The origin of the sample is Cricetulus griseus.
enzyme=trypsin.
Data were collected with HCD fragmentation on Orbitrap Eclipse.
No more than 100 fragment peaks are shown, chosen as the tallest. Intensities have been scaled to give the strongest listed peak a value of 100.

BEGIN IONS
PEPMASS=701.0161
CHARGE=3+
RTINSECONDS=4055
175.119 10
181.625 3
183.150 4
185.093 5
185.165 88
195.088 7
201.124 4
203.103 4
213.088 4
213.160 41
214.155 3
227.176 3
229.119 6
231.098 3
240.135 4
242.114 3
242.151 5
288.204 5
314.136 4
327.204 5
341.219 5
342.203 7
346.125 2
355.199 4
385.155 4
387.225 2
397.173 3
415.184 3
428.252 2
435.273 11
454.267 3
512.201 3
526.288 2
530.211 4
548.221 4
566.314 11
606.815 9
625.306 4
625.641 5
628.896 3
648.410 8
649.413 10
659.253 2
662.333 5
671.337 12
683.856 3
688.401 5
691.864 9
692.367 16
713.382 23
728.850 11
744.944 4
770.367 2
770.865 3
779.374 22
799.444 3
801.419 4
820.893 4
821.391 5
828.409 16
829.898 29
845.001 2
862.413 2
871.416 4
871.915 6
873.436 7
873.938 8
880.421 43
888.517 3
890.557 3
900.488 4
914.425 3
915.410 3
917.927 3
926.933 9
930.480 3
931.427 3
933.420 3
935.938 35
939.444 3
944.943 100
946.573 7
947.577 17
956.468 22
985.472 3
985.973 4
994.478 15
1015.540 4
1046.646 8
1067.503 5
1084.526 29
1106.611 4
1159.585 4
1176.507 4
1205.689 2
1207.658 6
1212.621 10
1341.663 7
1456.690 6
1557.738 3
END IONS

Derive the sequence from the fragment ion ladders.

A precursor at m/z 701.0161 with charge 3+ means a neutral mass of 2100.026 Da.

y series read C-terminus first; origin at water plus a proton (19.018):
y1 175.119: +156.101 = R
y2 288.204: +113.085 = L/I
y3 435.273: +147.069 = F
y4 566.314: +131.041 = M
y5 713.382: +147.068 = F
y6 828.409: +115.027 = D
y7 956.468: +128.059 = Q
y8 1084.526: +128.058 = Q
y9 1212.621: +128.095 = K
y10 1341.663: +129.042 = E
y11 1456.690: +115.027 = D
y12 1557.738: +101.048 = T
End of the y ladder to MH+: 543.30 = a stretch that the mass alone does not identify

b series read N-terminus first; origin at a proton (1.007):
b2 213.160: +212.153 = a gap consistent with L/I + V
b3 342.203: +129.043 = E

Between the cleavages of b 342.203 and y 1557.738, by the precursor mass: 202.10 = possibly T + T

Reading, N- to C-terminus: <212.153>E<202.10>TDEKQQDFMFLR (unresolved stretches are given as masses). L = Leu or Ile.

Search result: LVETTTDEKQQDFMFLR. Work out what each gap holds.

- LV: calculated 212.152, observed 212.153
- TT: calculated 202.095, observed 202.10
Calculated mass 2100.020 Da; observed 2100.026 Da.

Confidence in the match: 0.99
Peak annotations: y1 = 175.12 | TT-H2O internal = 185.09 | a2 = 185.17 | VE-CO internal = 201.12 | TT internal = 203.10 | ET-H2O internal = 213.09 | b2 = 213.16 | VE internal = 229.12 | ET internal = 231.10 | y2 = 288.20 | b3 = 342.20 | TDE internal = 346.13 | y3 = 435.27 | b5-H2O = 526.29 | y4 = 566.31 | y9 2+ = 606.82 | y10-H2O 2+ = 662.33 | y10 2+ = 671.34 | y5 = 713.38 | y11 2+ = 728.85 | y12-H2O 2+ = 770.37 | y12-NH3 2+ = 770.87 | y12 2+ = 779.37 | y13-H2O 2+ = 820.89 | y13-NH3 2+ = 821.39 | y6 = 828.41 | y13 2+ = 829.90 | y14-NH3 2+ = 871.92 | y14 2+ = 880.42 | y15-H2O 2+ = 935.94 | y7-NH3 = 939.44 | y15 2+ = 944.94 | y7 = 956.47 | y16-H2O 2+ = 985.47 | y16-NH3 2+ = 985.97 | y16 2+ = 994.48 | y8-NH3 = 1067.50 | y8 = 1084.53 | y9 = 1212.62 | y10 = 1341.66 | y11 = 1456.69 | y12 = 1557.74
Another precursor seems to contribute: QIC(cam)VVMLESPPK, charge 2, m/z 700.87; its peaks: b2 = 242.15 | y3 = 341.22 | y4 = 428.25 | y7 = 801.42 | y8 = 900.49 | y10 = 1159.59